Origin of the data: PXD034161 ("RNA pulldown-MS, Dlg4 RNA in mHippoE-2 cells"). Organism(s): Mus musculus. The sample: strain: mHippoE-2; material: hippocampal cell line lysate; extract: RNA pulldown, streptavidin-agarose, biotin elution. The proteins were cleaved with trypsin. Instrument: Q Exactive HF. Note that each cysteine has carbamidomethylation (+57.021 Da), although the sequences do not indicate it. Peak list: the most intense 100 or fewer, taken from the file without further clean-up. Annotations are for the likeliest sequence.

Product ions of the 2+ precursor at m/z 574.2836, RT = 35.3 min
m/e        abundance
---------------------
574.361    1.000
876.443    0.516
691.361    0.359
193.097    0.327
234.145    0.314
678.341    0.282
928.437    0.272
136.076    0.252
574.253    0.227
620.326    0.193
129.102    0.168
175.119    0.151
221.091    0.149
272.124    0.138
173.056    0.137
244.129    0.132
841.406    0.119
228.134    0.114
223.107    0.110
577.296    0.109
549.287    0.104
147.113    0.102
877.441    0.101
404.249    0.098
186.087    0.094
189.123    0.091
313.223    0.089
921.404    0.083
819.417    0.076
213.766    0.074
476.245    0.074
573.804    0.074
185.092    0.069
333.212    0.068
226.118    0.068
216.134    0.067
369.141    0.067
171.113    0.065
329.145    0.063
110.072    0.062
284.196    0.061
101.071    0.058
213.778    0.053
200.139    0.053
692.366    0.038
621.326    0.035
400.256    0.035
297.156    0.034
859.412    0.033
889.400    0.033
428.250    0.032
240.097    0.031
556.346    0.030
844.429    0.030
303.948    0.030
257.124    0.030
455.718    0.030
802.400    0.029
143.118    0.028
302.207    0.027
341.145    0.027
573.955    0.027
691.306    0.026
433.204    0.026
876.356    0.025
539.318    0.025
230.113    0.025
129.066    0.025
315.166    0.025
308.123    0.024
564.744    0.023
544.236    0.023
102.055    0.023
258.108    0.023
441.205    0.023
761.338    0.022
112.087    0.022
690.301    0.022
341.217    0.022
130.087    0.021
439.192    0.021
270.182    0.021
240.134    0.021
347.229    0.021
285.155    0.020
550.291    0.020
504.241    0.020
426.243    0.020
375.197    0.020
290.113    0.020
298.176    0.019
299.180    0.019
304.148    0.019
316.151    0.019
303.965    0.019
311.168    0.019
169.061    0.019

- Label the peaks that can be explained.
  147.113 -> y1, 234.145 -> y2, 333.212 -> y3, 549.287 -> y5, 620.326 -> y6, 691.361 -> y7, 819.417 -> y8, 876.443 -> y9, 173.056 -> b2, 272.124 -> b3, 329.145 -> b4, 129.102 -> y1-18, 130.087 -> y1-17, 216.134 -> y2-18, 802.400 -> y8-17, 859.412 -> y9-17, 439.192 -> b5-18, 244.129 -> a3, 230.113 -> int AAS, 257.124 -> int GQA, 285.155 -> int VGQ, 316.151 -> int SEV, 101.071 -> imm(Q), 102.055 -> imm(E), 550.291 -> y5 13C, 621.326 -> y6 13C, 692.366 -> y7 13C, 877.441 -> y9 13C

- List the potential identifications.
    DGVGQAASEVSK, 0.99

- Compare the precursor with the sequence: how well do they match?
  The m/z calculates to 574.2831, so the error is +0.8 ppm.

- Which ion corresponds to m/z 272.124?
  That's b3 at m/z 272.124, in other words the first 3 residues (DGV), charge 1+.

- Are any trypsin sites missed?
  Zero.